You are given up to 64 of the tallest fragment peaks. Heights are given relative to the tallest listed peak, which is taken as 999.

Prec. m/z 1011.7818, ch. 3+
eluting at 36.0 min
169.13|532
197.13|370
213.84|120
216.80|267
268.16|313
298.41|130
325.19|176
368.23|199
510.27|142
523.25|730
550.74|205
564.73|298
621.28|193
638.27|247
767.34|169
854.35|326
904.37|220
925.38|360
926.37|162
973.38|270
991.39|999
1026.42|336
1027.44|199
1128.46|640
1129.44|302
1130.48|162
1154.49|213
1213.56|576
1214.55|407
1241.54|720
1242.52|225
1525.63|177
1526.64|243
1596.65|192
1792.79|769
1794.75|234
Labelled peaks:
y5 523.25
y6 638.27
y8 854.35
y9 925.38
y10 1026.42
y11 1154.49
y15 1525.63
y16 1596.65
y18 1792.79
b8 904.37
b9 991.39
b10 1128.46
b10++ 564.73
b11 1241.54
b11++ 621.28
b9-H2O 973.38
int(PV-CO) 169.13
int(PV) 197.13
int(PVA) 268.16
int(PVAG) 325.19
int(PVAGAN) 510.27
y15 isotope 1526.64
Best hit: (ac)-ADDTRDSTSHIPVAGANEQTASEDSSSSR (confidence 90%)
Modifications: acetylation on the N-terminus; Molecular formula: C118H189N39O55; Mass error: +1.5 ppm; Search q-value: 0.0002; Residues whose order the peaks leave open: A1-T8, P12-V13, G15-E18, S22-E23, S25-R29

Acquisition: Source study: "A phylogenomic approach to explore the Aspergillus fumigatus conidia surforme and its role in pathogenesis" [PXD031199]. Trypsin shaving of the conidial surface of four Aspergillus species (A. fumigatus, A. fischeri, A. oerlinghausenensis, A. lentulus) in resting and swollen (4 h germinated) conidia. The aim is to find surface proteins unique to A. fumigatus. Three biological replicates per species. Digest: trypsin. The instrument was Q Exactive HF.